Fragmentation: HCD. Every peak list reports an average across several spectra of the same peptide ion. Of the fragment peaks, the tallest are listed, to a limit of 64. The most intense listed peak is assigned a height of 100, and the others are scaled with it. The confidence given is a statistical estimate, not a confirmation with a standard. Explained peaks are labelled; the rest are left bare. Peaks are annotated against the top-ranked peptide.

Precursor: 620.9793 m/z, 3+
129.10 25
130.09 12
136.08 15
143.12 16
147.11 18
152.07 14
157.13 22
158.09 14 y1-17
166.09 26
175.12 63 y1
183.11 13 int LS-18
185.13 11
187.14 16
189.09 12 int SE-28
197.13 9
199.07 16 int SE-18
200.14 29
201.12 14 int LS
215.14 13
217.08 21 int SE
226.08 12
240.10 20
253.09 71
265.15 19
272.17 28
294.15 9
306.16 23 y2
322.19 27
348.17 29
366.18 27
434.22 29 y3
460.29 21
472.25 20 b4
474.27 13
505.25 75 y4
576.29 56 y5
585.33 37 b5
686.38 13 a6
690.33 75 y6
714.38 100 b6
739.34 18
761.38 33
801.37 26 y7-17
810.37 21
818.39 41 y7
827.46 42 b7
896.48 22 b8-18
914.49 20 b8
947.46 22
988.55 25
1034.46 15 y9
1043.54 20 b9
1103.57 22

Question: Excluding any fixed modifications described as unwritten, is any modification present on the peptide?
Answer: Modifications to report: none.

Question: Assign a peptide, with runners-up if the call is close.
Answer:
1) SREVIELSEQNAAQMR: 0.99